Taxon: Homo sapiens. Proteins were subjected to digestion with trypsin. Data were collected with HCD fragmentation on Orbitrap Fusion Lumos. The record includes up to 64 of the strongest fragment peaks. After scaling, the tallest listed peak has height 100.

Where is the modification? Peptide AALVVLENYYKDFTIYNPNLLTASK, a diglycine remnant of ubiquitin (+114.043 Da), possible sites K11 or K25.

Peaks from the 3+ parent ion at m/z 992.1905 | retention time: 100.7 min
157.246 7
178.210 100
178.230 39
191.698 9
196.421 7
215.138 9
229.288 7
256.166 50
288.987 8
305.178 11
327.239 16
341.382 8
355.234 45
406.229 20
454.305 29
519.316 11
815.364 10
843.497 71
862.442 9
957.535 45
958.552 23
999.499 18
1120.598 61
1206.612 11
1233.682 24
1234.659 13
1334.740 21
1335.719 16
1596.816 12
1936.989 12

So it is K11: AALVVLENYYK[GG]DFTIYNPNLLTASK. The observation of y_8 at 843.497, y_10 at 1120.598 and y_11 at 1233.682 is consistent with K11 and inconsistent with K25.

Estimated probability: 99%
Labelled peaks:
305.178: y_3
406.229: y_4
519.316: y_5
843.497: y_8
957.535: y_9
1120.598: y_10
1233.682: y_11
1334.740: y_12
1596.816: y_14
256.166: b_3
355.234: b_4
454.305: b_5
1335.719: b_22++
862.442: b_14-H2O++
327.239: a_4
215.138: internal TI